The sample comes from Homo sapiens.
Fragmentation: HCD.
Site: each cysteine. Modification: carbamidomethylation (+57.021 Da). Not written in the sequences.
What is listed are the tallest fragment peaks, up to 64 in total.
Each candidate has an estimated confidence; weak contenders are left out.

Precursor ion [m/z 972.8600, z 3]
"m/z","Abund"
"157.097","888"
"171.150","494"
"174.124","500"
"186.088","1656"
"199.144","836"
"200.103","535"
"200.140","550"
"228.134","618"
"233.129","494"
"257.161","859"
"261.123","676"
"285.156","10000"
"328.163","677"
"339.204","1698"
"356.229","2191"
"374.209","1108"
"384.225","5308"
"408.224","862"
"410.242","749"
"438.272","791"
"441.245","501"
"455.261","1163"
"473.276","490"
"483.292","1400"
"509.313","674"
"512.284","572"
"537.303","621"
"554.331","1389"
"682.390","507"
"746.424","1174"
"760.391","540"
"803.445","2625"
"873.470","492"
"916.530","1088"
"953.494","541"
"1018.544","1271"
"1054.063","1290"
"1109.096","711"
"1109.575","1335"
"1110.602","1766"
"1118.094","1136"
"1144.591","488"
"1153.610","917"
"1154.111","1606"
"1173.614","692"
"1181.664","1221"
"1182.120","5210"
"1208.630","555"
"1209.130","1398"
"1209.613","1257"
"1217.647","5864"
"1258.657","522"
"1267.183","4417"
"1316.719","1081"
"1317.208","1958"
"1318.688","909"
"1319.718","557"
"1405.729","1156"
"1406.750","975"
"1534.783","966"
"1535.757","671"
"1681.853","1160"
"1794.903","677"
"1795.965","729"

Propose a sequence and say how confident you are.
- VGQVVAGAQALQLFESHAGHLGPQLFNK (high)

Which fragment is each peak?
408.22 [y3], 746.42 [y6], 803.45 [y7], 916.53 [y8], 1110.60 [y10], 1181.66 [y11], 1318.69 [y12], 1405.73 [y13], 1534.78 [y14], 1681.85 [y15], 1018.54 [y18 2+], 1054.06 [y19 2+], 1118.09 [y20 2+], 1153.61 [y21 2+], 1182.12 [y22 2+], 1217.65 [y23 2+], 1267.18 [y24 2+], 1316.72 [y25 2+], 157.10 [b2], 285.16 [b3], 384.23 [b4], 483.29 [b5], 554.33 [b6], 682.39 [b8], 953.49 [y17-NH3 2+], 1109.10 [y20-H2O 2+], 1109.58 [y20-NH3 2+], 1144.59 [y21-H2O 2+], 1173.61 [y22-NH3 2+], 1208.63 [y23-H2O 2+], 1209.13 [y23-NH3 2+], 1258.66 [y24-NH3 2+], 537.30 [b6-NH3], 1319.72 [b26-H2O 2+], 257.16 [a3], 356.23 [a4], 171.15 [internal VV-CO], 186.09 [internal GQ], 199.14 [internal VV], 200.10 [internal AQ], 200.14 [internal QV-CO], 228.13 [internal QV], 328.16 [internal AGAQ], 339.20 [internal PQL], 441.25 [internal QALQ], 1154.11 [y21 2+ isotope]

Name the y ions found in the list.
y3, y6, y7, y8, y10, y11, y12, y13, y14, y15, y18, y19, y20, y21, y22, y23, y24 and y25.

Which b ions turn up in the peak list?
b2, b3, b4, b5, b6 and b8.

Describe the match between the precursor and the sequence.
The calculated m/z equals 972.8541; accordingly, the error equals +6.0 ppm.